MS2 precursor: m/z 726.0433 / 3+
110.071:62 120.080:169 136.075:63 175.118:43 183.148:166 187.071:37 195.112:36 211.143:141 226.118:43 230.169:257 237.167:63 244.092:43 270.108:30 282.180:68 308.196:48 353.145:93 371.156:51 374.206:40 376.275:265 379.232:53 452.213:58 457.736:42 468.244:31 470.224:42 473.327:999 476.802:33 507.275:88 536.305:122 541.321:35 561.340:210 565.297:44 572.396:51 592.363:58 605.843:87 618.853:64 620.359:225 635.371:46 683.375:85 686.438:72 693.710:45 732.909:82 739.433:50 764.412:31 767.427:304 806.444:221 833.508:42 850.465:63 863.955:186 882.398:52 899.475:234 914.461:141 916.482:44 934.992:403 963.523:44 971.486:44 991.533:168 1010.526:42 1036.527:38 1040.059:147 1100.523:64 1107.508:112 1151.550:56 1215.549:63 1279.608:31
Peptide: [TMT6plex]-YNLFM[Oxidation]GEDQFNVPK[TMT6plex] (99%)
Modified residues: a TMT 6/10/11-plex tag on the N-terminus, oxidation on M5 and a TMT 6/10/11-plex tag on K14; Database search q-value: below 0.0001; Measured neutral mass: 2175.108 Da
Fragment assignments: 120.080 (Imm-F), 136.075 (Imm-Y), 230.169 (cleaved tag), 237.167 (y2++), 376.275 (y1+), 473.327 (y2+), 507.275 (b2+), 572.396 (y3+), 592.363 (a3+), 620.359 (b3+), 686.438 (y4+), 739.433 (a4+), 767.427 (b4+), 833.508 (y5+), 850.465 (b5-CH4SO+), 914.461 (b5+), 971.486 (b6+), 1036.527 (b7-CH4SO+), 1100.523 (b7+), 1151.550 (b8-CH4SO+), 1215.549 (b8+), 1279.608 (b9-CH4SO+)

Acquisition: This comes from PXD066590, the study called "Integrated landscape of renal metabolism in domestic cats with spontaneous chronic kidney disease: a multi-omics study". Sample: Felis catus. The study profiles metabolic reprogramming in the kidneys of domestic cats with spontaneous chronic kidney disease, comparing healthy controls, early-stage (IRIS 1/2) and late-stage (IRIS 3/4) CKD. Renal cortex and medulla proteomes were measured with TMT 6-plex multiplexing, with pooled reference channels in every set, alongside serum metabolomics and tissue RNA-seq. Sample details: material: kidney cortex. The sample was digested using trypsin. MS instrument: Orbitrap Fusion Lumos.